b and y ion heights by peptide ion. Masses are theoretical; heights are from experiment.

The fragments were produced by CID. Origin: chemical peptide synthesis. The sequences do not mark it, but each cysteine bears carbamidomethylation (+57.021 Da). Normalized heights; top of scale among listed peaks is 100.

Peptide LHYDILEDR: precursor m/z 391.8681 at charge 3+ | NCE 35
175.119,2 <y1>
210.098,3 <y3(2+)>
266.640,36 <y4(2+)>
290.146,11 <y2>
321.666,7 <b5(2+)>
378.208,81 <b6(2+)>
419.188,100 <y3>
442.729,11 <b7(2+)>
529.241,9 <b4>
530.757,3 <y8(2+)>
532.273,21 <y4>
642.325,53 <b5>
755.409,4 <b6>

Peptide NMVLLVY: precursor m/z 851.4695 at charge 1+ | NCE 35
345.159,6 <b3>
458.243,10 <b4>
507.318,3 <y4>
571.327,35 <b5>
606.386,1 <y5>
670.396,100 <b6>

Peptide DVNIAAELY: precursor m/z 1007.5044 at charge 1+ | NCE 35
442.230,2 <b4>
513.267,3 <b5>
566.282,1 <y5>
584.304,4 <b6>
679.366,2 <y6>
713.346,22 <b7>
826.430,100 <b8>

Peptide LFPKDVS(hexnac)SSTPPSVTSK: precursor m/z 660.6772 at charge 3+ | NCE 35
234.145,1 <y2>
261.160,10 <b2>
358.213,22 <b3>
408.727,3 <y8(2+)>
495.761,2 <b7(2+)>
582.793,1 <b9(2+)>
618.346,4 <y6>
633.317,9 <b10(2+)>
640.814,1 <y11(2+)>
715.398,39 <y7>
811.910,1 <y14(2+)>
816.446,5 <y8>
860.436,100 <y15(2+)>
903.478,1 <y9>
990.510,1 <y10>
1077.546,1 <b8>
1265.626,3 <b10>

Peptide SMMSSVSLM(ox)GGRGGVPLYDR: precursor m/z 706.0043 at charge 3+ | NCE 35
219.080,6 <b2>
332.177,29 <y5(2+)>
350.120,5 <b3>
381.711,1 <y6(2+)>
437.152,4 <b4>
453.209,4 <y3>
516.783,4 <y9(2+)>
524.184,4 <b5>
545.294,7 <y10(2+)>
566.293,5 <y4>
573.804,22 <y11(2+)>
620.778,10 <b12(2+)>
623.253,12 <b6>
647.322,20 <y12(2+)>
649.289,9 <b13(2+)>
663.346,100 <y5>
677.799,22 <b14(2+)>
710.285,1 <b7>
727.333,70 <b15(2+)>
747.380,74 <y14(2+)>
762.414,5 <y6>
775.860,2 <b16(2+)>
796.914,33 <y15(2+)>
819.436,5 <y7>
823.369,5 <b8>
832.402,3 <b17(2+)>
840.430,32 <y16(2+)>
876.457,23 <y8>
883.946,78 <y17(2+)>
913.934,2 <b18(2+)>
949.467,90 <y18(2+)>
970.404,6 <b9>
971.447,4 <b19(2+)>
1084.447,2 <b11>
1240.548,1 <b12>
1354.591,1 <b14>
1453.660,7 <b15>

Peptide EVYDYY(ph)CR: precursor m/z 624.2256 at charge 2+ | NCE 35
229.118,5 <b2>
335.150,13 <y2>
392.182,3 <b3>
428.638,6 <y5(2+)>
507.209,3 <b4>
510.170,100 <y6(2+)>
559.704,2 <y7(2+)>
578.179,61 <y3>
670.272,4 <b5>
741.243,44 <y4>
856.270,62 <y5>
913.302,1 <b6>
1019.333,31 <y6>